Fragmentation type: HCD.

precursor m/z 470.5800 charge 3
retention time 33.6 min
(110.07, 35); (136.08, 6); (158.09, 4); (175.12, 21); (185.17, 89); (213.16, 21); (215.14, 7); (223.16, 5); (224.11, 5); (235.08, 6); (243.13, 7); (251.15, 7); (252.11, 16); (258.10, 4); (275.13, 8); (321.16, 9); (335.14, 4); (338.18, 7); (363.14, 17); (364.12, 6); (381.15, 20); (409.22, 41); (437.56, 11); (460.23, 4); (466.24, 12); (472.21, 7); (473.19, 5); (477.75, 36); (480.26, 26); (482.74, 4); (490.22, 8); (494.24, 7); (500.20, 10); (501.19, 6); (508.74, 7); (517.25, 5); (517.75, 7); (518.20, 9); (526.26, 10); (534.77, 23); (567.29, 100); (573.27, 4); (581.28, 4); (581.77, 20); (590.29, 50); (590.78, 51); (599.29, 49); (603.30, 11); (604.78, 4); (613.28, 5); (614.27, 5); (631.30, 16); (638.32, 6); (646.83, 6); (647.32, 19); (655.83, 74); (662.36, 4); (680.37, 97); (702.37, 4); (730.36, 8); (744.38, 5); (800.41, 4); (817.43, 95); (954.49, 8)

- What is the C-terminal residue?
  The residue is arginine (R).

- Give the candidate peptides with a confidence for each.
  VLENHHLSAAYR
Confidence in the match: 0.90

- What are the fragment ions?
  110.07 [imm. H]; 136.08 [imm. Y]; 158.09 [y1-NH3]; 175.12 [y1]; 185.17 [a2]; 213.16 [b2]; 215.14 [internal LE-CO]; 223.16 [internal HL-CO]; 224.11 [internal NH-CO]; 243.13 [internal LE]; 251.15 [internal HL]; 252.11 [internal NH]; 275.13 [internal HH]; 321.16 [y2-NH3]; 338.18 [y2]; 363.14 [internal ENH-H2O]; 381.15 [internal ENH]; 409.22 [y3]; 437.56 [y11+++]; 477.75 [y8++]; 480.26 [y4]; 494.24 [internal LENH]; 526.26 [y9-NH3++]; 534.77 [y9++]; 567.29 [y5]; 590.29 [y10-H2O++]; 590.78 [y10-NH3++]; 599.29 [y10++]; 646.83 [y11-H2O++]; 647.32 [y11-NH3++]; 655.83 [y11++]; 662.36 [y6-H2O]; 680.37 [y6]; 702.37 [a6]; 730.36 [b6]; 800.41 [y7-NH3]; 817.43 [y7]; 954.49 [y8]